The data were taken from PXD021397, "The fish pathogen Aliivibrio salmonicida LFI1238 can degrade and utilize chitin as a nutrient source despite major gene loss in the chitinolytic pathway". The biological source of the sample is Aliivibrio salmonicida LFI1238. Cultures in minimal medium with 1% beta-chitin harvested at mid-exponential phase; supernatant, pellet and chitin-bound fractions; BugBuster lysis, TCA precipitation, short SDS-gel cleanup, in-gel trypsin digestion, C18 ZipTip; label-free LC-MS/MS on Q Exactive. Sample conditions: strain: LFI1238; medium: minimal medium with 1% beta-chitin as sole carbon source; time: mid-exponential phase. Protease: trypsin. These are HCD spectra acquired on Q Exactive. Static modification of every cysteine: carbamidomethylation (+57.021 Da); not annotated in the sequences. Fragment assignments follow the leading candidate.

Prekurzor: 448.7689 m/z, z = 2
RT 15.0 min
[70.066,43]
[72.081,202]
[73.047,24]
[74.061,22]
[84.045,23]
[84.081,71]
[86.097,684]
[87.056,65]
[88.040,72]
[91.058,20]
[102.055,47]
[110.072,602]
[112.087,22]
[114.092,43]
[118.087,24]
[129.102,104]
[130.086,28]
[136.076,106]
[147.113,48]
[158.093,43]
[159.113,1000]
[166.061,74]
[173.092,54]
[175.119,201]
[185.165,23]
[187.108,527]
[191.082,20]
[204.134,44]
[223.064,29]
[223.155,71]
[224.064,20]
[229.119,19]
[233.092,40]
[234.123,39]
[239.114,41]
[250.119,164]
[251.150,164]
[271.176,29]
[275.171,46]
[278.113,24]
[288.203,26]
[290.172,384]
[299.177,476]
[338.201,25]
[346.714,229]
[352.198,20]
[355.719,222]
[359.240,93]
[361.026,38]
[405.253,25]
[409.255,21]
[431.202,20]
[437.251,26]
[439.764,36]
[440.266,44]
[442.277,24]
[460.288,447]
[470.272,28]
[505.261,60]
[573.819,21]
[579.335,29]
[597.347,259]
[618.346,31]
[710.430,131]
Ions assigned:
ion	m/z
y1	175.119
y2	288.203
y3	359.240
y4	460.288
y5	597.347
y5(2+)	299.177
y6	710.430
y6(2+)	355.719
y7(2+)	405.253
b2	187.108
b4	437.251
y1-NH3	158.093
y2-NH3	271.176
y4-H2O	442.277
y5-H2O	579.335
y5-H2O(2+)	290.172
y6-H2O(2+)	346.714
a2	159.113
a4	409.255
parent-H2O(2+)	439.764
internal TA	173.092
internal LH-CO	223.155
internal HT	239.114
internal LH	251.150
internal LHT	352.198
immonium V	72.081
immonium T	74.061
immonium L/I	86.097
immonium H	110.072
immonium R-NH3	112.087
Peptide call: SVLHTALR, probability 99%
Calculated mass: 895.5240 Da; Explained intensity: 80%; Protein's organism: Aliivibrio salmonicida; Neutral mass: 895.523 Da